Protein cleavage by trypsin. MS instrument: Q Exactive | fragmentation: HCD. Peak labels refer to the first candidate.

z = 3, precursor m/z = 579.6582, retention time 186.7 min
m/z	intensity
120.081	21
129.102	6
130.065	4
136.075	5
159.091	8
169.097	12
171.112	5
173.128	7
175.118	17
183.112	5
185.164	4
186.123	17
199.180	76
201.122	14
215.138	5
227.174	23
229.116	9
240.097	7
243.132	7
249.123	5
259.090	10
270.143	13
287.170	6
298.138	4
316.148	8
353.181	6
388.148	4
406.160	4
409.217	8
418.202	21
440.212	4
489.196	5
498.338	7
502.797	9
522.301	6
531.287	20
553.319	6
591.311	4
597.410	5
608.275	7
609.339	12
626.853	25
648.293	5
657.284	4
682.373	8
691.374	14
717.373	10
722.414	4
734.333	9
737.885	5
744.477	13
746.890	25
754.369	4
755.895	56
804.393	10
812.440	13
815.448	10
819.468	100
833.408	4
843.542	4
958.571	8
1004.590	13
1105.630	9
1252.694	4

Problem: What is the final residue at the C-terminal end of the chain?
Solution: Arginine (R).

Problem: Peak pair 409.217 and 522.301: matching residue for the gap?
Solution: A residue mass of 113.084, that of leucine or isoleucine (L/I), matches the observed gap of 113.084.

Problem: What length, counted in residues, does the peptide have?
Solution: Residue count: 14.

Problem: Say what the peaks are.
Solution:
175.12	y1
409.22	y3
522.30	y4
722.41	y6
819.47	y7
1004.59	y8
502.80	y8(2+)
1105.63	y9
553.32	y9(2+)
1252.69	y10
626.85	y10(2+)
691.37	y11(2+)
755.90	y12(2+)
812.44	y13(2+)
227.17	b2
682.37	y11-H2O(2+)
746.89	y12-H2O(2+)
199.18	a2
173.13	int. LS-CO
183.11	int. LS-H2O
201.12	int. LS
215.14	int. IE-CO
243.13	int. IE
249.12	int. FT
259.09	int. EE
287.17	int. TK[Carbamidomethyl]
388.15	int. EEF-H2O
406.16	int. EEF
531.29	int. FTK[Carbamidomethyl]P
120.08	Imm-F

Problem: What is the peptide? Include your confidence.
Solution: {"IIEEFTK[Carbamidomethyl]PLSLSFR": 0.90}

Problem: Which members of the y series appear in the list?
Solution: y1, y3, y4, y6, y7, y8, y9, y10, y11, y12 and y13.

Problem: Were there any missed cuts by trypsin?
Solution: It has none.